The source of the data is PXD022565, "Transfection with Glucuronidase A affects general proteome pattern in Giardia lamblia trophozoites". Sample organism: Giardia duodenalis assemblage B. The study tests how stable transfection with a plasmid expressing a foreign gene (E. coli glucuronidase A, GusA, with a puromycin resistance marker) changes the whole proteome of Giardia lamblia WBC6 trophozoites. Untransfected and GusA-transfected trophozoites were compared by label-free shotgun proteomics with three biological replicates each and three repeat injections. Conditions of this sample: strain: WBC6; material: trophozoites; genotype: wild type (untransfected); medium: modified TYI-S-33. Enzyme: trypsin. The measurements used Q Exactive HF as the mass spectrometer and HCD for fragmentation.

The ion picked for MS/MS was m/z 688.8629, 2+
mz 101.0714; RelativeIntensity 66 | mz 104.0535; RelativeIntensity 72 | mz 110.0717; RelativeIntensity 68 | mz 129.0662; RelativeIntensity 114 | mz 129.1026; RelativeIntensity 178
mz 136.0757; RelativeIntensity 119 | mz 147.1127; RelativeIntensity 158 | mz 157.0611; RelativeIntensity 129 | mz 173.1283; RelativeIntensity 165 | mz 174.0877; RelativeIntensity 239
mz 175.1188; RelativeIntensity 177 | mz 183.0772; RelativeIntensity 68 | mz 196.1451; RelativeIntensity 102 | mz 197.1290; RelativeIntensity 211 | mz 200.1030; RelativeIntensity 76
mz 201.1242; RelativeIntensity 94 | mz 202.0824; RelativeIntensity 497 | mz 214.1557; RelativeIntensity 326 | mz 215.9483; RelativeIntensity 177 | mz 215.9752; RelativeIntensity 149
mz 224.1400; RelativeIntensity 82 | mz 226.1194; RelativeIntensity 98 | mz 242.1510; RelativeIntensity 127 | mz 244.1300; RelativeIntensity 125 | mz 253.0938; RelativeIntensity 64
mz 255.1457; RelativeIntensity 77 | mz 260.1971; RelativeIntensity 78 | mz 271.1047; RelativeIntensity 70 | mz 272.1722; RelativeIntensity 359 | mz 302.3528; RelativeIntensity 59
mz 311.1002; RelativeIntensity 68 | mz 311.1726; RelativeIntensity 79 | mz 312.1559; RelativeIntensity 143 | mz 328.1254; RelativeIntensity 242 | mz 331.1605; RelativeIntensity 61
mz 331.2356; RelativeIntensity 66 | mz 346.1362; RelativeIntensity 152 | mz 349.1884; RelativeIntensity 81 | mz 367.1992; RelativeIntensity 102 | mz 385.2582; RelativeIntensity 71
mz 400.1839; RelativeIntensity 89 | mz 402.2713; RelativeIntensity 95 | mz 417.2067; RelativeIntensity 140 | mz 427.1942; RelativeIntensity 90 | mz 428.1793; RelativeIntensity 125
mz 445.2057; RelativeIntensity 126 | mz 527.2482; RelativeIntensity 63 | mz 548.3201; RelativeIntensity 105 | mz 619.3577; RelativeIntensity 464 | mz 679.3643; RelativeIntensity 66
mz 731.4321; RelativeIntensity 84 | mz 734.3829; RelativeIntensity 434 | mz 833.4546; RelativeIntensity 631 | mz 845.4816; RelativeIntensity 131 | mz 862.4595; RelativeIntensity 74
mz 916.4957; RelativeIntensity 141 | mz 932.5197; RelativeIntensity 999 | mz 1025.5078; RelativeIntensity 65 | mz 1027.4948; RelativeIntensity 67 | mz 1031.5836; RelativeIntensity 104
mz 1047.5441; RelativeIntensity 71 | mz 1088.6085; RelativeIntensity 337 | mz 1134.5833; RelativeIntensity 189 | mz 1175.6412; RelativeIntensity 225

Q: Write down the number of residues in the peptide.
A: The peptide is 13 residues long.

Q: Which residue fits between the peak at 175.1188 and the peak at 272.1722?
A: The distance between the peaks is 97.0534, which fits the residue mass of proline (P), 97.0528.

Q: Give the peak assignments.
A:
immonium Y 136.0757
a2+ 174.0877
y1+ 175.1188
b2+ 202.0824
internal SGV-H2O 226.1194
internal SGV 244.1300
y2-NH3+ 255.1457
b3-H2O+ 271.1047
y2+ 272.1722
b4-H2O+ 328.1254
internal SSGV 331.1605
b4+ 346.1362
y3+ 385.2582
a5+ 417.2067
b5-H2O+ 427.1942
b5-NH3+ 428.1793
b5+ 445.2057
b6-NH3+ 527.2482
y4+ 548.3201
y5+ 619.3577
y6+ 734.3829
y7+ 833.4546
y8+ 932.5197
y9+ 1031.5836
y10+ 1088.6085
y11+ 1175.6412

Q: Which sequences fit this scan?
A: NSSGVVVDAYIPR (confidence 99%)

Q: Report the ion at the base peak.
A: Identity of m/z 932.5197: y8+ - the last 8 residues (VVDAYIPR), charge 1+.

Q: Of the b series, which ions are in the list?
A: b2, b4 and b5.

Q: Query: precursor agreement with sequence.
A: Calculated m/z: 688.8621; error: +1.2 ppm.